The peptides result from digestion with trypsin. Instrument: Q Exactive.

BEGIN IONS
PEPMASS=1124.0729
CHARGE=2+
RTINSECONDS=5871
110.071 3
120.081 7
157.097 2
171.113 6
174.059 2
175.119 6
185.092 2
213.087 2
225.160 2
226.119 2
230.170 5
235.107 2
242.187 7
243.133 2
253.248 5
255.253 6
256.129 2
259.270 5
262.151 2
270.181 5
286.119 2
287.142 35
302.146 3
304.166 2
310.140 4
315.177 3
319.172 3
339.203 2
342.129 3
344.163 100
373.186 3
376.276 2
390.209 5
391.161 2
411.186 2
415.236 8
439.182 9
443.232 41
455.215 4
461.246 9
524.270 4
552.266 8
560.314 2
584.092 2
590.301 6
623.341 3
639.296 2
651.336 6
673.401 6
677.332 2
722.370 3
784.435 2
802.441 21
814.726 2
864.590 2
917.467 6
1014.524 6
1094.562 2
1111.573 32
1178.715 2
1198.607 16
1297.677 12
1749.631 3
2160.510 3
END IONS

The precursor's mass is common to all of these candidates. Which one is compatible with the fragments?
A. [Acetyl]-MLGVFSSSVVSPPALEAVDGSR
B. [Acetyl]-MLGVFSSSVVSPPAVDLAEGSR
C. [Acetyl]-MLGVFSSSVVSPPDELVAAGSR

C, [Acetyl]-MLGVFSSSVVSPPDELVAAGSR. Matching b and y ions: 14 for A, 14 for B and 19 for C.

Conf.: 0.99
Peak labels:
ion	m/z
imm(F)	120.081
internal GV	157.097
internal LG	171.113
b1	174.059
y1	175.119
internal SP	185.092
internal PD	213.087
internal FS	235.107
internal EL	243.133
y2	262.151
internal LGV	270.181
b2	287.142
y3-NH3	302.146
internal GVF	304.166
internal PPD	310.140
y3	319.172
internal PDE	342.129
b3	344.163
y4-NH3	373.186
y4	390.209
a4	415.236
internal PPDE	439.182
b4	443.232
internal PDEL	455.215
y5	461.246
internal PPDEL	552.266
y6	560.314
b5	590.301
internal PPDELV	651.336
y7	673.401
b6	677.332
y8-H2O	784.435
y8	802.441
y9	917.467
y10	1014.524
y11	1111.573
y12	1198.607
y13	1297.677